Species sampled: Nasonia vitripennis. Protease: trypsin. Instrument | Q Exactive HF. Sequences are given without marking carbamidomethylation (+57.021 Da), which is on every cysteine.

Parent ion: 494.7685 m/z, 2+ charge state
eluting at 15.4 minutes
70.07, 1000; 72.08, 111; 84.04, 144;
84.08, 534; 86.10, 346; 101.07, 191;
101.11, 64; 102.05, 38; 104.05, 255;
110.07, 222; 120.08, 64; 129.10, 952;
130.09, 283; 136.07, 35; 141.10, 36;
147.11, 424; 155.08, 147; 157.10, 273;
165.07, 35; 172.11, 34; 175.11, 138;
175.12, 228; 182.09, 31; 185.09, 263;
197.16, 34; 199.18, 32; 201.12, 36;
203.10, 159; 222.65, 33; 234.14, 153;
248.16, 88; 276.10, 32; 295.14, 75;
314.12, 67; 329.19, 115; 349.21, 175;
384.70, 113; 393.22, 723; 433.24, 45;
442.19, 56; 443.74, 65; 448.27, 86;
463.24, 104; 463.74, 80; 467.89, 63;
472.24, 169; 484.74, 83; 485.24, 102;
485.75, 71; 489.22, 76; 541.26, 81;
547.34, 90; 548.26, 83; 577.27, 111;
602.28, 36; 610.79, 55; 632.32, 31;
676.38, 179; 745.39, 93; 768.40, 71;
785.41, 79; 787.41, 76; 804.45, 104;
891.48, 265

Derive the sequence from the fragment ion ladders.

The precursor ion (m/z 494.7685, charge 2+) has a neutral mass of 987.522 Da.

Beginning at water plus a proton (19.018), read the y ions from the C-terminus:
y1 147.11: +128.09 = K
y2 248.16: +101.05 = T
y3 349.21: +101.05 = T
y4 448.27: +99.06 = V
y5 547.34: +99.07 = V
y6 676.38: +129.04 = E
y7 804.45: +128.07 = Q
y8 891.48: +87.03 = S
Subtracting the last y ion from MH+: 97.05 = P

b series read N-terminus first; origin at a proton (1.007):
b2 185.09: +184.08 = perhaps P + S (order unknown)
b4 442.19: +257.10 = perhaps A + W, or C(+57.02) + P, or E + Q (order unknown)
b5 541.26: +99.07 = V

The peptide that matches is PSQEVVTTK, with a calculated mass of 987.524 Da.

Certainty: confident
Annotated peaks: 70.07 imm(P), 72.08 imm(V), 84.04 imm(E-H2O), 84.08 imm(K-NH3), 101.07 imm(Q), 101.11 imm(K), 102.05 imm(E), 129.10 y1-H2O+, 130.09 y1-NH3+, 147.11 y1+, 157.10 a2+, 185.09 b2+, 248.16 y2+, 295.14 b3-H2O+, 349.21 y3+, 442.19 b4+, 448.27 y4+, 485.75 precursor-H2O++, 541.26 b5+, 547.34 y5+, 676.38 y6+, 787.41 y7-NH3+, 804.45 y7+, 891.48 y8+